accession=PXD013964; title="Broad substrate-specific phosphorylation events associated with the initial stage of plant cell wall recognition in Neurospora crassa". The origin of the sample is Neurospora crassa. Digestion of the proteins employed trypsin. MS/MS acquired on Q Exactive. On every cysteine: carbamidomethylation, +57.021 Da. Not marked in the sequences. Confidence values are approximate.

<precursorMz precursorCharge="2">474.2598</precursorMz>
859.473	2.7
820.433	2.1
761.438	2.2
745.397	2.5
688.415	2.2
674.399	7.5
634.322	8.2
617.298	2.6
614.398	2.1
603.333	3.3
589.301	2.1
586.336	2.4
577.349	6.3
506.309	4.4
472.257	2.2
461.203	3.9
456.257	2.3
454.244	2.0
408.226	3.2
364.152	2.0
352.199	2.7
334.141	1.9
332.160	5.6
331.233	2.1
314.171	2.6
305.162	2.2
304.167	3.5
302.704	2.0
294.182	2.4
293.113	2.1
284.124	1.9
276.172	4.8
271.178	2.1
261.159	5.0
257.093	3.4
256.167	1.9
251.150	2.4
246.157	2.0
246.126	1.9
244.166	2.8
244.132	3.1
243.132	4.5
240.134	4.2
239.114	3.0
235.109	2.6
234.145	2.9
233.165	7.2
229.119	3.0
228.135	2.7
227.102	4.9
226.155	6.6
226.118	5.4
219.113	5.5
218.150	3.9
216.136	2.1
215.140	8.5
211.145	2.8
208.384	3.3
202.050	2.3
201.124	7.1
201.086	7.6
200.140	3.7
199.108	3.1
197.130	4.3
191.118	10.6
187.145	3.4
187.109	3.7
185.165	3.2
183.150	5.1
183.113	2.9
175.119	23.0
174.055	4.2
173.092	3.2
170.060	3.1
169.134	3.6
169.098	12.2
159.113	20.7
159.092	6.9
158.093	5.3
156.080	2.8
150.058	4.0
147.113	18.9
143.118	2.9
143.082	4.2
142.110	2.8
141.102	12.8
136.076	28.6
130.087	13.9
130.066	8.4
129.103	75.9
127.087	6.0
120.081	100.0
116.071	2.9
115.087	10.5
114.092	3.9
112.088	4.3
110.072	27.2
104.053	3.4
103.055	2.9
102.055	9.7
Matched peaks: 112.09 [immonium R-NH3] | 120.08 [immonium F] | 158.09 [y1-NH3+] | 159.09 [immonium W] | 175.12 [y1+] | 240.13 [int(PAA)] | 246.13 [a2+] | 256.17 [int(AAL)] | 305.16 [y2-NH3+] | 506.31 [y4+] | 577.35 [y5+] | 674.40 [y6+] | 761.44 [y7+]
Putative peptide: WSPAALFR (very high)
Modified residues: none | Monoisotopic mass: 946.5025 Da | Error: +2.7 ppm | Explained intensity: 25% | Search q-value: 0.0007 | Source protein: Mesaconyl-C4 CoA hydratase (NCU09886, Q7S228) | Protein's organism: Neurospora crassa | Neutral mass: 946.505 Da